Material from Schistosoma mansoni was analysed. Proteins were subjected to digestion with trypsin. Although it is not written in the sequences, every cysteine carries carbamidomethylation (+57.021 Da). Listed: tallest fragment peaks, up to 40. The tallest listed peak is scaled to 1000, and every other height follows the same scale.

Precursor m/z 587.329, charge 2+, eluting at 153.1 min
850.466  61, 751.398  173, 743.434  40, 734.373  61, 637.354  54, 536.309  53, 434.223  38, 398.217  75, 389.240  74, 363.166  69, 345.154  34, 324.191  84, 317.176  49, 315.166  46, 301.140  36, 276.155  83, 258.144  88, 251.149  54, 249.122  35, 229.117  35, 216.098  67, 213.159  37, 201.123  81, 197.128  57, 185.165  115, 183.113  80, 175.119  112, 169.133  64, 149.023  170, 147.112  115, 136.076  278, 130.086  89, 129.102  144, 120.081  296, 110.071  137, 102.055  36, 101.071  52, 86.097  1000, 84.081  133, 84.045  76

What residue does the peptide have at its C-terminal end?
Residue: lysine (K).

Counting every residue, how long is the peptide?
Peptide length = 10 residues.

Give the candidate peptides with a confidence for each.
[Gln->pyro-Glu]-QVLVNTFLEK
Estimated confidence: 99%
Other contenders: n/a

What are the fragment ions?
147.112 [y1] | 276.155 [y2] | 389.240 [y3] | 536.309 [y4] | 637.354 [y5] | 751.398 [y6] | 850.466 [y7] | 324.191 [b3] | 129.102 [y1-18] | 130.086 [y1-17] | 258.144 [y2-18] | 734.373 [y6-17] | 84.045 [a1] | 183.113 [a2] | 185.165 [int(VL-28)] | 213.159 [int(VL)] | 216.098 [int(NT)] | 249.122 [int(TF)] | 315.166 [int(VNT)] | 345.154 [int(NTF-18)] | 363.166 [int(NTF)] | 84.081 [Imm-K-17] | 86.097 [Imm-L/I] | 101.071 [Imm-Q] | 102.055 [Imm-E] | 120.081 [Imm-F]

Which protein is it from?
Uncharacterized protein (A0A3Q0KHR9), residues 21 to 30.

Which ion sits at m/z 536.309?
The identity of the m/z 536.309 peak is y4: the last 4 residues (FLEK), charge 1+.

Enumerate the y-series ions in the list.
y1, y2, y3, y4, y5, y6 and y7.

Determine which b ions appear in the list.
b3.